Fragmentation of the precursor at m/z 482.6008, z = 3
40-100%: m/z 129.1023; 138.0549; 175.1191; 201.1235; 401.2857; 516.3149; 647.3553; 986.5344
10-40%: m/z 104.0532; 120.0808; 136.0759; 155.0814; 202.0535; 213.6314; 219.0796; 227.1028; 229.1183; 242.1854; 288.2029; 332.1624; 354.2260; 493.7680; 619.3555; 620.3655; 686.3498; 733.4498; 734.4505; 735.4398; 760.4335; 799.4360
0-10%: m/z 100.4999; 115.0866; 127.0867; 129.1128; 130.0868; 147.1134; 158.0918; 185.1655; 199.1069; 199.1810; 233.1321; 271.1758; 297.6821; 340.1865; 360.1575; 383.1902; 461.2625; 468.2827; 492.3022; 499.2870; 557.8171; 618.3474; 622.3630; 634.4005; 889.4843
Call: AM(+15.99)LKPEIMDLIR - 0.99
PTMs: oxidation on M2
Monoisotopic mass: 1444.7782 Da
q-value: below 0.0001
Source protein: ELMO domain-containing protein (DPMN_175949, A0A9D4E635)
Measured neutral mass: 1444.781 Da
Interpreted peaks: 175.12 y1, 288.20 y2, 401.29 y3, 516.31 y4, 647.36 y5, 760.43 y6, 889.48 y7, 986.53 y8, 493.77 y8++, 557.82 y9++, 219.08 b2, 332.16 b3, 686.35 b6, 799.44 b7, 158.09 y1-NH3, 271.18 y2-NH3, 499.29 y4-NH3, 155.08 b2-CH4SO, 735.44 b7-CH4SO, 199.11 PE-CO internal, 201.12 DL-CO internal, 227.10 PE internal, 229.12 DL internal, 242.19 LK internal, 340.19 PEI internal, 360.16 IMD internal, 468.28 LKPE internal, 104.05 imm M, 129.11 imm R

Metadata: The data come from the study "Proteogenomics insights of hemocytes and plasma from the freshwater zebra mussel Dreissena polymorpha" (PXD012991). The sample was taken from Dreissena polymorpha. The protease used was trypsin. The mass spectrometer was Q Exactive.